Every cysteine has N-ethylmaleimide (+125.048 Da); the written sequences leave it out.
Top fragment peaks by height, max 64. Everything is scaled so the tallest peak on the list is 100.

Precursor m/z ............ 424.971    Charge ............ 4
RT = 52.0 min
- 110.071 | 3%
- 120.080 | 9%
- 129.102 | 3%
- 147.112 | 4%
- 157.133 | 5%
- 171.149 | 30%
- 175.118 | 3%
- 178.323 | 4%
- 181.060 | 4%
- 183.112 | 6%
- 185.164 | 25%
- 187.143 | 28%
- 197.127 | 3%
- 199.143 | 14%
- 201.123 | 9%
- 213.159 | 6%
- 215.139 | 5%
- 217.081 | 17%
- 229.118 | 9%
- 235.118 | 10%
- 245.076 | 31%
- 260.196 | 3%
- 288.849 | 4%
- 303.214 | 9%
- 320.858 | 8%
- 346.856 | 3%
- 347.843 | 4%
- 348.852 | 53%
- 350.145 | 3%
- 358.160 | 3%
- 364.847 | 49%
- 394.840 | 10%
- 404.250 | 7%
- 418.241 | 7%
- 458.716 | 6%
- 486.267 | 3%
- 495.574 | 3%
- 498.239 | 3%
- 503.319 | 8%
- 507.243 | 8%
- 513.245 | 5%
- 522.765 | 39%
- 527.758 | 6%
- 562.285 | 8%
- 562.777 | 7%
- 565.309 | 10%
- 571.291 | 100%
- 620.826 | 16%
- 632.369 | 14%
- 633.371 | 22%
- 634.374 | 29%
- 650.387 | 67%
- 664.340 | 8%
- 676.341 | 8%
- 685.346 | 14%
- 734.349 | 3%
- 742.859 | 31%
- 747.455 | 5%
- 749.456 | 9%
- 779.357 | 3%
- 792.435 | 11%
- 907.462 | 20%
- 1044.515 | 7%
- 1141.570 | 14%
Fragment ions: 147.112 y1, 303.214 y2, 418.241 y3, 565.309 y4, 792.435 y6, 907.462 y7, 1044.515 y8, 522.765 y8 2+, 1141.570 y9, 571.291 y9 2+, 620.826 y10 2+, 685.346 y11 2+, 742.859 y12 2+, 495.574 y12 3+, 213.159 b2, 129.102 y1-H2O, 562.285 y9-H2O 2+, 562.777 y9-NH3 2+, 676.341 y11-H2O 2+, 734.349 y12-NH3 2+, 185.164 a2, 197.127 internal VP, 201.123 internal LD-CO, 217.081 internal DE-CO, 229.118 internal LD, 235.118 internal PH, 245.076 internal DE, 350.145 internal PHD, 358.160 internal LDE, 110.071 imm. H, 120.080 imm. F
Putative peptide: VLDEVPHDNLFDRK
Chance of being right: 99%
Share of listed intensity explained: 50%; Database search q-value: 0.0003; Neutral mass: 1695.855 Da; Order taken from the database: V1-L2, N9-L10
Likely co-fragmented peptide: VVFVGSLK/2 at m/z 424.77, with 199.143 b2, 260.196 y2, 404.250 y4, 503.319 y5, 650.387 y6, 749.456 y7

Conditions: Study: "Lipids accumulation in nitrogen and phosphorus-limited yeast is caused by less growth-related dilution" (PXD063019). Species listed for the study: Yarrowia lipolytica and Rhodotorula toruloides. Experimental condition: strain: IFO0880; material: cells; method: label-free data-dependent acquisition, Orbitrap Fusion Lumos. The sample was digested using trypsin. The peptide ions were fragmented by HCD.